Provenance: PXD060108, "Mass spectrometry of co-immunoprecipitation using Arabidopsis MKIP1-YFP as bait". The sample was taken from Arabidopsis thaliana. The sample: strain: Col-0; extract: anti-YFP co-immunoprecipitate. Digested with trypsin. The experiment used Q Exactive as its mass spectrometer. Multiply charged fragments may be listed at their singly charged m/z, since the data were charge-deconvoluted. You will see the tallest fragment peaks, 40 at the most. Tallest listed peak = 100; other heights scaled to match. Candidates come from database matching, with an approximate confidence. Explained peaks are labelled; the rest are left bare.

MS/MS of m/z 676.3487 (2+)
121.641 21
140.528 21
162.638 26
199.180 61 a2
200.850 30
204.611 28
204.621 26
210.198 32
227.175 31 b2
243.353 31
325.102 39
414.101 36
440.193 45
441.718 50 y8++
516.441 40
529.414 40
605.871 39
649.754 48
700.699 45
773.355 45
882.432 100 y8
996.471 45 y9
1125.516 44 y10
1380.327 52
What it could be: {"LLENPFFADSAK": "highly likely"}
Modifications: none
Elemental formula: C63H94N14O19
Precursor error: +0.7 ppm
Share of listed intensity explained: 34%
Bond coverage: 3 of 11
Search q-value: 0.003
Neutral mass: 1350.683 Da